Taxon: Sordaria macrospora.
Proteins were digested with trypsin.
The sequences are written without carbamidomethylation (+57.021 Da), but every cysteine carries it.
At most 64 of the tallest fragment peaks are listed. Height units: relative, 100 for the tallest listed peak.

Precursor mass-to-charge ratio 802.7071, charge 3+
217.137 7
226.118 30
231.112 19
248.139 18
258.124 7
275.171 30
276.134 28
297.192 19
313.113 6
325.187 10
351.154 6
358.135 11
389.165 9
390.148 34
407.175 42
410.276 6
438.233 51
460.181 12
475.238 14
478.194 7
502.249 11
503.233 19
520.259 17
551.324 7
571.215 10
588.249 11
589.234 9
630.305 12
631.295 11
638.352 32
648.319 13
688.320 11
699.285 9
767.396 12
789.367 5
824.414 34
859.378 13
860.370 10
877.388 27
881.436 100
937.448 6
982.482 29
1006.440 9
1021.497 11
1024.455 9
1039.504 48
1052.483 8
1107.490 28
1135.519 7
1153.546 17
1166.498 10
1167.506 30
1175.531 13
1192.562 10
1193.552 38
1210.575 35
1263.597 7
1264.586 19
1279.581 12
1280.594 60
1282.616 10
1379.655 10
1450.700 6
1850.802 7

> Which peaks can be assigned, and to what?
881.436: y9+; 438.233: y4+; 1039.504: y11+; 407.175: b3+; 1193.552: y13-NH3+; 1210.575: y13+; 390.148: b3-NH3+; 824.414: y8+; 638.352: y6+; 275.171: y3+; 982.482: y10+; 1107.490: b10-H2O+; 276.134: b2+; 877.388: b8+; 1264.586: y14-NH3+; 503.233: b4-NH3+; 248.139: a2+; 1153.546: y12+; 520.259: b4+; 859.378: b8-H2O+; 648.319: b5+; 630.305: b5-H2O+; 767.396: y7+; 358.135: int. QGGD; 1021.497: y11-H2O+; 631.295: b5-NH3+; 502.249: b4-H2O+; 1192.562: y13-H2O+; 1006.440: b9-H2O+; 1024.455: b9+; 389.165: b3-H2O+; 1263.597: y14-H2O+; 551.324: y5+; 258.124: b2-H2O+

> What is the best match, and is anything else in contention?
QFMIQGGDFTAGNGTGGESIYGAK - 0.99

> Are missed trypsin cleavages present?
None present.

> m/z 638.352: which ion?
The annotation at m/z 638.352 is y6+, which stands for the last 6 residues (SIYGAK), charge 1+.

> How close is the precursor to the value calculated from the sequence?
Taking 802.7059 as the calculated m/z, the error equals +1.5 ppm.